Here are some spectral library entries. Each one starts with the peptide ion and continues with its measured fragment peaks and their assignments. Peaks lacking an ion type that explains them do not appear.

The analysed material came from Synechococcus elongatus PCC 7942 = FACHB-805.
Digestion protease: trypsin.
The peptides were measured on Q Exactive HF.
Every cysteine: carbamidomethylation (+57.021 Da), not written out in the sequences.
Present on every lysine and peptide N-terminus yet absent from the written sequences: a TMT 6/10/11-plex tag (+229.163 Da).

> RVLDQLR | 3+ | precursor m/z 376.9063
productMz = 112.087 relInt = 172 annotation = immonium R-NH3
productMz = 158.093 relInt = 303 annotation = y1-NH3
productMz = 175.119 relInt = 999 annotation = y1
productMz = 193.639 relInt = 169 annotation = b1++
productMz = 230.170 relInt = 949 annotation = tag ion
productMz = 271.176 relInt = 151 annotation = y2-NH3
productMz = 288.203 relInt = 222 annotation = y2
productMz = 357.229 relInt = 802 annotation = b4++
productMz = 399.235 relInt = 156 annotation = y3-NH3
productMz = 416.262 relInt = 386 annotation = y3
productMz = 421.259 relInt = 200 annotation = b5++
productMz = 468.313 relInt = 304 annotation = b2-NH3
productMz = 531.288 relInt = 288 annotation = y4
productMz = 581.397 relInt = 59 annotation = b3-NH3
productMz = 644.373 relInt = 97 annotation = y5
productMz = 696.424 relInt = 69 annotation = b4-NH3
productMz = 713.452 relInt = 61 annotation = b4
productMz = 743.441 relInt = 53 annotation = y6
Estimated confidence: 0.99